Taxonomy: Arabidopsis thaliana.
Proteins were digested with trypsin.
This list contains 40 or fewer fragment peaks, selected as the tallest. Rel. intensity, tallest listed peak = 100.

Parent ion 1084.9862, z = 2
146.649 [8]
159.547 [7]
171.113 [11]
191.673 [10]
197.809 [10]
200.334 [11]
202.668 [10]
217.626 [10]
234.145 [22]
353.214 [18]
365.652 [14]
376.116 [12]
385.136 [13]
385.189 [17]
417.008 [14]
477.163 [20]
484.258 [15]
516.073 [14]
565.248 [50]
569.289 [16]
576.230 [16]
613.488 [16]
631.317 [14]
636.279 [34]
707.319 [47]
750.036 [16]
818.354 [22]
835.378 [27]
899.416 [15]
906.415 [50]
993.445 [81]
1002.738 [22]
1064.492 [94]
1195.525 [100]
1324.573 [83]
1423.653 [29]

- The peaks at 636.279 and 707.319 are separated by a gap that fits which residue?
  For a gap of 71.040, the match is alanine (A), with residue mass 71.037.

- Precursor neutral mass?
  Result 2167.958 Da; calc: (m/z − 1.00728) × 2.

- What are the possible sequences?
  GLVTMEDVEMASAQAASEDSK - very high, 99%

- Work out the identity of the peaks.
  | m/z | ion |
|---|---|
| 1195.525 | y12 |
| 1064.492 | y11 |
| 1324.573 | y13 |
| 993.445 | y10 |
| 906.415 | y9 |
| 565.248 | y5 |
| 707.319 | y7 |
| 636.279 | y6 |
| 1423.653 | y14 |
| 835.378 | y8 |
| 234.145 | y2 |
| 818.354 | y8-NH3 |
| 477.163 | TMED internal |
| 353.214 | b4-H2O |
| 484.258 | b5-H2O |
| 631.317 | b6 |
| 376.116 | MED internal |
| 171.113 | b2 |

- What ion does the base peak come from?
  The peak at m/z 1195.525 belongs to y12, i.e. the last 12 residues (MASAQAASEDSK), charge 1+.

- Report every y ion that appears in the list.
  y2, y5, y6, y7, y8, y9, y10, y11, y12, y13 and y14.